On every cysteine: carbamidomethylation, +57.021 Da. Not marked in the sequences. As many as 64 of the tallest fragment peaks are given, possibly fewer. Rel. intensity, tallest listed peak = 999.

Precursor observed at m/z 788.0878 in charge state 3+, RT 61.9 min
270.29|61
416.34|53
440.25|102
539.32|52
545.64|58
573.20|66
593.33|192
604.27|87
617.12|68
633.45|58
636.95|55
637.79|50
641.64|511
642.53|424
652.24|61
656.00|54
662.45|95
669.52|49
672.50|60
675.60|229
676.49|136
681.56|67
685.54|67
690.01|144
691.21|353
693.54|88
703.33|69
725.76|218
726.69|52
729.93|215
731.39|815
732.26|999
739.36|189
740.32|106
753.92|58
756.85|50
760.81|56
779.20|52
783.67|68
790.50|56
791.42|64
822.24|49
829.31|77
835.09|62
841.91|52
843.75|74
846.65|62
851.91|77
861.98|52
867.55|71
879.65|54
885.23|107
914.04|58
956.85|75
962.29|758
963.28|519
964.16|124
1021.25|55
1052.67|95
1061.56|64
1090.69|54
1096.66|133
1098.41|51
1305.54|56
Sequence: GIPATPGPVNPPPPEVSNPSKPGR
Match confidence: 0.75
Precursor neutral mass: 2361.242 Da
Annotation: 681.56 y13^2+; 729.93 y14^2+; 885.23 y17^2+; 962.29 y19^2+; 675.60 y20^3+; 1096.66 y22^2+; 731.39 y22^3+; 440.25 b5; 691.21 b8; 790.50 b9; 1052.67 y10-H2O; 641.64 y6 or y19^3+; 725.76 y22-H2O^3+ or y22-NH3^3+

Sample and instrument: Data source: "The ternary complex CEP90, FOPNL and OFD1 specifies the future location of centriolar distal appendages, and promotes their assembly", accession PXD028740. Origin (species): Homo sapiens. The peptides come from proteins digested with trypsin. Mass spectrometer: Orbitrap Fusion. Fragmentation method: CID. Expect fragment mass errors of up to 0.5 m/z.